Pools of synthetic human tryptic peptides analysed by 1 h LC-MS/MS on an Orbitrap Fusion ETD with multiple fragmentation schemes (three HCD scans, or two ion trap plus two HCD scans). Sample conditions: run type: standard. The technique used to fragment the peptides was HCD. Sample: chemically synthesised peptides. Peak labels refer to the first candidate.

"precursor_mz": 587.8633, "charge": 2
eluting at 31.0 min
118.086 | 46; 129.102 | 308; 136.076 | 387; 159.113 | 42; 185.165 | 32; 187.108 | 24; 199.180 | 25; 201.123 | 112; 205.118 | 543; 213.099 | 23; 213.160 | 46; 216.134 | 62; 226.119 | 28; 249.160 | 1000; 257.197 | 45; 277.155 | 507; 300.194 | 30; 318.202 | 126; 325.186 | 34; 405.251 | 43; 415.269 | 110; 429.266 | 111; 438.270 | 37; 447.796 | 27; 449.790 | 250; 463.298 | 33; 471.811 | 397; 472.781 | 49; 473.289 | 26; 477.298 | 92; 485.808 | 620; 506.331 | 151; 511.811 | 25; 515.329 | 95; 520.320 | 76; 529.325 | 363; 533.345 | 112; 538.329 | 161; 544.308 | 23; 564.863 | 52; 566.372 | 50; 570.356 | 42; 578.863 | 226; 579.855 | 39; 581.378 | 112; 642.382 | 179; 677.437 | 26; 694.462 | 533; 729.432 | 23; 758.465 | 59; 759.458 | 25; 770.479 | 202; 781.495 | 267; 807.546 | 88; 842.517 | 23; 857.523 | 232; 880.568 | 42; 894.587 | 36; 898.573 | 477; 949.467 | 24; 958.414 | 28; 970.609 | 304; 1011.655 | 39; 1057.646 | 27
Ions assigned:
118.086 → y1
205.118 → y2
318.202 → y3
642.382 → y6
770.479 → y7
898.573 → y8
449.790 → y8++
1011.655 → y9
506.331 → y9++
277.155 → b2
405.251 → b3
533.345 → b4
857.523 → b7
429.266 → b7++
970.609 → b8
485.808 → b8++
1057.646 → b9
529.325 → b9++
187.108 → y2-H2O
300.194 → y3-H2O
880.568 → y8-H2O
515.329 → b4-H2O
477.298 → b8-NH3++
520.320 → b9-H2O++
249.160 → a2
578.863 → parent-H2O++
185.165 → int. VL-CO
201.123 → int. LS
213.160 → int. VL
226.119 → int. PQ
257.197 → int. KK
325.186 → int. PQV
438.270 → int. PQVL
136.076 → immonium Y
Likeliest peptide: YLKKPQVLSV, very strong
PTMs: none | Calculated mass: 1173.7121 Da | Error: -0.1 ppm | Intensity explained: 71% | Backbone bonds with an ion: 7 of 9